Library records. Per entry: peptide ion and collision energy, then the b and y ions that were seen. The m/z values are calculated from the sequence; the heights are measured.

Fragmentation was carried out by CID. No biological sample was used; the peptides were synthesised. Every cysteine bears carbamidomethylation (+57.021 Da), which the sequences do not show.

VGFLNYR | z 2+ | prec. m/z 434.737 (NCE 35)
157.097	0.15 = b2,
175.119	0.08 = y1,
304.166	0.30 = b3,
338.182	0.17 = y2,
356.692	1.00 = y5^2+,
385.203	0.06 = y6^2+,
417.250	0.23 = b4,
452.225	0.86 = y3,
531.293	0.05 = b5,
565.309	0.83 = y4,
694.356	0.02 = b6,
712.378	0.69 = y5,
769.399	0.66 = y6

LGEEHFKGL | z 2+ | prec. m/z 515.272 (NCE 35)
171.113	0.10 = b2,
189.123	0.11 = y2,
283.632	0.02 = b5^2+,
300.155	0.07 = b3,
301.176	0.03 = y5^2+,
317.218	0.20 = y3,
357.166	0.03 = b6^2+,
365.698	0.07 = y6^2+,
421.214	0.76 = b7^2+,
429.198	0.67 = b4,
430.219	0.46 = y7^2+,
449.725	0.69 = b8^2+,
458.730	1.00 = y8^2+,
464.287	0.33 = y4,
566.257	0.31 = b5,
601.346	0.37 = y5,
713.325	0.30 = b6,
730.388	0.20 = y6,
841.420	0.34 = b7,
859.431	0.18 = y7,
898.442	0.10 = b8,
916.452	0.20 = y8

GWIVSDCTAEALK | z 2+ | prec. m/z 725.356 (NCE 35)
244.108	0.21 = b2,
260.197	0.03 = y2,
331.234	0.08 = y3,
357.192	0.30 = b3,
456.261	0.20 = b4,
460.277	0.11 = y4,
531.314	0.06 = y5,
543.293	0.09 = b5,
547.263	0.02 = y10^2+,
603.805	0.24 = y11^2+,
632.361	0.10 = y6,
658.320	0.07 = b6,
696.845	0.40 = y12^2+,
792.392	0.13 = y7,
818.350	0.07 = b7,
907.419	0.30 = y8,
919.398	0.04 = b8,
990.435	0.10 = b9,
994.451	1.00 = y9,
1093.519	0.59 = y10,
1119.478	0.10 = b10,
1190.515	0.07 = b11,
1206.604	0.10 = y11,
1303.599	0.24 = b12

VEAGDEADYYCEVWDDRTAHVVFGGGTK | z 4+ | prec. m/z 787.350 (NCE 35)
665.362	0.05 = y7,
730.368	0.14 = y14^2+,
733.009	0.10 = y19^3+,
764.430	0.05 = y8,
823.408	0.10 = y15^2+,
825.706	0.19 = y21^3+,
849.385	0.24 = y22^3+,
892.399	0.24 = y23^3+,
930.742	0.14 = y24^3+,
950.374	1.00 = b9,
1016.442	0.14 = y27^3+,
1017.479	0.24 = y18^2+,
1099.010	0.10 = y19^2+,
1180.542	0.10 = y20^2+,
1238.055	0.10 = y21^2+,
1273.468	0.05 = b11

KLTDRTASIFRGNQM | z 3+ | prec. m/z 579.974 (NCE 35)
242.186	0.01 = b2,
393.727	0.01 = b7^2+,
437.243	0.02 = b8^2+,
458.261	0.03 = b4,
493.785	0.06 = b9^2+,
562.779	0.08 = y10^2+,
567.319	0.03 = b10^2+,
605.282	0.02 = y5,
640.830	0.07 = y11^2+,
645.370	0.03 = b11^2+,
673.881	0.03 = b12^2+,
698.344	0.05 = y12^2+,
730.902	0.15 = b13^2+,
748.867	0.73 = y13^2+,
752.351	0.08 = y6,
786.447	0.21 = b7,
794.931	0.13 = b14^2+,
805.409	1.00 = y14^2+,
865.435	0.02 = y7,
952.467	0.02 = y8

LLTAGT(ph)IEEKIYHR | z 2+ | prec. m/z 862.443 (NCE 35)
312.178	0.15 = y2,
328.223	0.03 = b3,
399.260	0.02 = b4,
456.282	0.09 = b5,
475.241	0.59 = y3,
544.298	0.09 = y8^2+,
588.325	0.56 = y4,
625.326	0.12 = b11^2+,
634.805	0.08 = y9^2+,
637.296	0.03 = b6,
663.316	0.15 = y10^2+,
698.835	0.37 = y11^2+,
706.857	0.07 = b12^2+,
716.420	0.73 = y5,
749.359	0.72 = y12^2+,
750.380	0.03 = b7,
775.387	0.22 = b13^2+,
845.463	0.74 = y6,
974.505	1.00 = y7,
1008.465	0.08 = b9,
1087.589	0.61 = y8,
1136.560	0.14 = b10,
1249.644	0.29 = b11,
1325.625	0.03 = y10,
1396.662	0.03 = y11,
1412.707	0.04 = b12,
1497.710	0.02 = y12,
1549.766	0.11 = b13

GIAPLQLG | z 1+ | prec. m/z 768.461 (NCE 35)
317.182	0.03 = y3,
339.203	0.14 = b4,
452.287	0.11 = b5,
527.319	1.00 = y5,
580.345	0.20 = b6,
598.356	0.22 = y6,
693.429	0.62 = b7

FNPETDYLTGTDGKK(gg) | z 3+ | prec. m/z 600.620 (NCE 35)
261.156	0.01 = y1,
262.119	0.13 = b2,
410.712	0.03 = y7^2+,
446.272	0.02 = y3,
561.299	0.03 = y4,
589.262	0.03 = b5,
656.823	0.01 = y11^2+,
662.347	0.02 = y5,
719.368	0.04 = y6,
769.870	0.01 = y13^2+,
770.352	1.00 = b14^2+,
820.416	0.03 = y7,
826.892	0.02 = y14^2+,
867.352	0.02 = b7,
980.436	0.02 = b8

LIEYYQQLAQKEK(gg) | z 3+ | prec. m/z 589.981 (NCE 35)
227.175	0.11 = b2,
259.650	0.01 = y3^2+,
261.156	0.02 = y1,
323.680	0.01 = y4^2+,
356.218	0.04 = b3,
359.198	0.03 = y5^2+,
390.198	0.02 = y2,
415.740	0.03 = y6^2+,
479.769	0.02 = y7^2+,
518.293	0.06 = y3,
519.281	0.04 = b4,
543.799	0.04 = y8^2+,
625.330	0.05 = y9^2+,
646.352	0.15 = y4,
682.345	0.04 = b5,
689.872	0.02 = b11^2+,
706.862	0.25 = y10^2+,
717.389	0.10 = y5,
754.393	0.04 = b12^2+,
771.383	1.00 = y11^2+,
810.403	0.05 = b6,
827.925	0.10 = y12^2+,
830.473	0.03 = y6,
938.462	0.04 = b7,
958.532	0.01 = y7,
1051.546	0.02 = b8

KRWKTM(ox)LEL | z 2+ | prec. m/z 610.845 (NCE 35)
261.145	0.02 = y2,
285.203	0.05 = b2,
350.716	0.04 = b5^2+,
374.229	0.02 = y3,
424.234	0.04 = b6^2+,
471.283	0.06 = b3,
480.776	0.31 = b7^2+,
521.264	0.03 = y4,
545.297	1.00 = b8^2+,
546.797	0.10 = y8^2+,
599.378	0.15 = b4,
622.312	0.01 = y5,
700.425	0.03 = b5,
750.407	0.02 = y6,
847.461	0.06 = b6,
936.486	0.06 = y7,
960.545	0.04 = b7